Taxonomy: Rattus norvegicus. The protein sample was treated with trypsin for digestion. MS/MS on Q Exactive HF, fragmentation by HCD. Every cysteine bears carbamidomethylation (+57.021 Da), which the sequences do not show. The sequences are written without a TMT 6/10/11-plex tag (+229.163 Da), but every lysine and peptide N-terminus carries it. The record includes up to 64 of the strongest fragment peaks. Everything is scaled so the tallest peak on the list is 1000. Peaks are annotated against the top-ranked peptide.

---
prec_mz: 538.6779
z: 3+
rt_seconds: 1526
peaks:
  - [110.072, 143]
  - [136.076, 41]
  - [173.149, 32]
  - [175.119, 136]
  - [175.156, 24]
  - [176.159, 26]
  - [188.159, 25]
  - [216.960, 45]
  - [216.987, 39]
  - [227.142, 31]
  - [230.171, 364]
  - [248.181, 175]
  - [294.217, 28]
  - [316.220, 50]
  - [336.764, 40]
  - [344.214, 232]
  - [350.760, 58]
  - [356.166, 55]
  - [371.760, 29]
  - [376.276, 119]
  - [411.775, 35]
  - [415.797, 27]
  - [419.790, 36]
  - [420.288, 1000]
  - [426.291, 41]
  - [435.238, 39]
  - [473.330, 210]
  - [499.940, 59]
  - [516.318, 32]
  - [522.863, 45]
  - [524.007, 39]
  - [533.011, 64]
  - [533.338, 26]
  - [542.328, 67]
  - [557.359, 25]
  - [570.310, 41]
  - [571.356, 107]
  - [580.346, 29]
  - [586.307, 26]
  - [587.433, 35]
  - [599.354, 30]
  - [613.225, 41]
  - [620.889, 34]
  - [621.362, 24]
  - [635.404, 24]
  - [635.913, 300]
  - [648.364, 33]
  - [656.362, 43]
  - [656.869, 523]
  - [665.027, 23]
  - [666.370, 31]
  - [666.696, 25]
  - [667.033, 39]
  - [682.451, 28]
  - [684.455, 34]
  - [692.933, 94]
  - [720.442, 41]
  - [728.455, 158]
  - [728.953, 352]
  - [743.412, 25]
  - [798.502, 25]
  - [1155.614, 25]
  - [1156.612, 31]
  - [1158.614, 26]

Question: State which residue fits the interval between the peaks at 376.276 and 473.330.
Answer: The distance between the peaks is 97.054, which fits the residue mass of proline (P), 97.053.

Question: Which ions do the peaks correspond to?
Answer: {"230.17": "tag ion", "316.22": "a1", "344.21": "b1", "376.28": "y1", "415.80": "y3(2+)", "473.33": "y2", "522.86": "y5(2+)", "570.31": "b3", "571.36": "b6(2+)", "635.91": "y7(2+)"}

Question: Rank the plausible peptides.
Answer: NPETLKPK 98%

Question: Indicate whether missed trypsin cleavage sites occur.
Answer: No site was missed.